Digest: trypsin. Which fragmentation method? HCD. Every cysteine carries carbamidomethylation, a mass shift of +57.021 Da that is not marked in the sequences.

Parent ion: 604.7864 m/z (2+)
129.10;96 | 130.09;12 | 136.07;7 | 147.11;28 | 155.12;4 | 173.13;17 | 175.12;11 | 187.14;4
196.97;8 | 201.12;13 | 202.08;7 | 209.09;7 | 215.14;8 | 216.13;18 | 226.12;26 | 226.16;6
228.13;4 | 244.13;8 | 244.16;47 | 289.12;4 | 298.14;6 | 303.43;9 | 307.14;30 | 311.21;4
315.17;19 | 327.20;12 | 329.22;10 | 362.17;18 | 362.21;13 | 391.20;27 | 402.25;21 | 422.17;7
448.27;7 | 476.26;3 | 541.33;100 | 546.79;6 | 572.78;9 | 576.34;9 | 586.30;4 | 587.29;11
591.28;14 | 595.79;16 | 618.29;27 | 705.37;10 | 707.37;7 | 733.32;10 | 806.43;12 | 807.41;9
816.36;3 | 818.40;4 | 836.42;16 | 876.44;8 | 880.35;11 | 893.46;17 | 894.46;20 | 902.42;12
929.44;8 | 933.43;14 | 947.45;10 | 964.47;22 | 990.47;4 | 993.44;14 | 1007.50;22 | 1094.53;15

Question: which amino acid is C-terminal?
K = lysine.

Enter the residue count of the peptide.
Its length is 10 residues.

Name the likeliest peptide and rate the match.
SKIM(ox)DPVDCK 99%

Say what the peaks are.
129.10 y1-H2O; 130.09 y1-NH3; 147.11 y1; 216.13 b2; 307.14 y2; 311.21 b3-H2O; 329.22 b3; 422.17 y3; 476.26 b4; 572.78 precursor-CH4SO^2+; 591.28 b5; 595.79 precursor-H2O^2+; 618.29 y5; 733.32 y6; 880.35 y7; 902.42 b8; 929.44 y8-CH4SO; 993.44 y8
Probable second peptide in the scan: LSNSTETISQK (2+, m/z 604.31): 201.12 b2; 315.17 b3; 576.34 y5; 893.46 y8; 1007.50 y9; 1094.53 y10